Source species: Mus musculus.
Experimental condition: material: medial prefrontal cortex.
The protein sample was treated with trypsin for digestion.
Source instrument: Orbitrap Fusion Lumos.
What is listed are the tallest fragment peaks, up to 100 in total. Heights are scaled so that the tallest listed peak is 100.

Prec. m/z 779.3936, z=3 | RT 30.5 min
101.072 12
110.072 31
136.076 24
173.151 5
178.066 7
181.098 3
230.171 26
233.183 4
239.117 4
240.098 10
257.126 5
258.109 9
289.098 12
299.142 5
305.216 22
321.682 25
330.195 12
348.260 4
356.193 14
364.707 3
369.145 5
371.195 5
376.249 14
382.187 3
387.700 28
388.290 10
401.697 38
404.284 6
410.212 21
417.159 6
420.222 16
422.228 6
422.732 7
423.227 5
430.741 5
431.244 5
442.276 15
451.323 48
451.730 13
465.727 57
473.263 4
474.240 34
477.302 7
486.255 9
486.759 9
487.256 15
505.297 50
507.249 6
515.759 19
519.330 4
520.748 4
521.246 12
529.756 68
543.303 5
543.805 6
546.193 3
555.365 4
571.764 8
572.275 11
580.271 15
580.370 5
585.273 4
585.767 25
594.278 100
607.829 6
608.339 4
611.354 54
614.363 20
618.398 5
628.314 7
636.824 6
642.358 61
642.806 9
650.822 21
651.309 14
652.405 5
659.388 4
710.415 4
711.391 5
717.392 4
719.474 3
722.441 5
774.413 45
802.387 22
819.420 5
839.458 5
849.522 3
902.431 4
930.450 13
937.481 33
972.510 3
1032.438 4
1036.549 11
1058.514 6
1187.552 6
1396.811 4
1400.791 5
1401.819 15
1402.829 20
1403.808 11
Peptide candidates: {"[TMTpro]-AEHC[Carbamidomethyl]QQELVYYC[Carbamidomethyl]K[TMTpro]": "99%"}
Molecular formula: C90[13C]14H160N22[15N]4O30S2
Monoisotopic mass: 2335.1586 Da
Share of listed intensity explained: 62%
Protein's organism: Mus musculus
Precursor neutral mass: 2335.159 Da
Order not fixed by the main ion series: none
Labelled peaks:
ion	m/z
Q immonium	101.07
H immonium	110.07
Y immonium	136.08
QE-H2O internal	240.10
QQ internal	257.13
QE internal	258.11
C[Carbamidomethyl]Q internal	289.10
intact tag	305.22
b3(2+)	321.68
a1	348.26
QEL internal	371.20
b1	376.25
b4(2+)	401.70
C[Carbamidomethyl]QQ internal	417.16
y1	451.32
b5(2+)	465.73
a2	477.30
b2	505.30
b6-H2O(2+)	520.75
b6-NH3(2+)	521.25
b6(2+)	529.76
b7-H2O(2+)	585.27
b7-NH3(2+)	585.77
b7(2+)	594.28
y2	611.35
a3	614.36
b3	642.36
b8(2+)	650.82
y3	774.41
b4	802.39
b5	930.45
y4	937.48
y5	1036.55
b6	1058.51
b7	1187.55